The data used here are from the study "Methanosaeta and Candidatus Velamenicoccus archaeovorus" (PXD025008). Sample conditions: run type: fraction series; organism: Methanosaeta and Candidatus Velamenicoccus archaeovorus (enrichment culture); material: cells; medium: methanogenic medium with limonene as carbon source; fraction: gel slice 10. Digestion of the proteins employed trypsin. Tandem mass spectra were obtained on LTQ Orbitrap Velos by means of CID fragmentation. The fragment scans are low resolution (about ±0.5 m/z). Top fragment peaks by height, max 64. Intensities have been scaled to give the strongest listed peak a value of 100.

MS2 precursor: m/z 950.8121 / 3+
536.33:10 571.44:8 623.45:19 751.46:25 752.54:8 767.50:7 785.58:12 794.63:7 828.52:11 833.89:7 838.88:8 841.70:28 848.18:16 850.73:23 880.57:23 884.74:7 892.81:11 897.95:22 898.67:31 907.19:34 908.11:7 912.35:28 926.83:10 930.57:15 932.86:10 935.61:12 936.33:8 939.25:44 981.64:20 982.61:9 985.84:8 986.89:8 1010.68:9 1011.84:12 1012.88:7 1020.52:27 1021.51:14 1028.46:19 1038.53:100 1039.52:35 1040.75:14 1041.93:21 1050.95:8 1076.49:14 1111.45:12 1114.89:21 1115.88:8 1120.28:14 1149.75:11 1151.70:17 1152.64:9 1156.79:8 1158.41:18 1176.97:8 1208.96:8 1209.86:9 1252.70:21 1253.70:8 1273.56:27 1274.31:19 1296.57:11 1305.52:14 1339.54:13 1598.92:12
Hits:
* LQEQLSESIKPTMITIGTEQSTEMR (very high)
Mods: none
Calculated monoisotopic mass: 2849.4151 Da
Explained intensity: 61%
Cleavages seen: 16 of 24
Precursor neutral mass: 2849.414 Da
Order not shown by the fragments: L1-Q2, E3-Q4, S6-E7, S8-I9, P11-I14, M24-R25
Marked peaks:
- y4, 536.33
- y5, 623.45
- y6, 751.46
- y7, 880.57
- y8, 981.64
- y9, 1038.53
- y10, 1151.70
- y11, 1252.70
- y15^2, 848.18
- y16^2, 912.35
- y20^2, 1120.28
- y21^2, 1176.97
- y23^2, 1305.52
- b7, 828.52
- b10, 1156.79
- b14, 1598.92
- b15^2, 850.73
- b16^2, 907.19
- b17^2, 935.61
- b19^2, 1050.95
- b20^2, 1114.89
- b21^2, 1158.41
- b22^2, 1208.96
- b23^2, 1273.56
- y9-H2O, 1020.52
- b9-H2O, 1010.68
- b15-H2O^2, 841.70
- b17-H2O^2, 926.83
- y6 13C, 752.54
- y8 13C, 982.61
- y9 13C, 1039.52
- y10 13C, 1152.64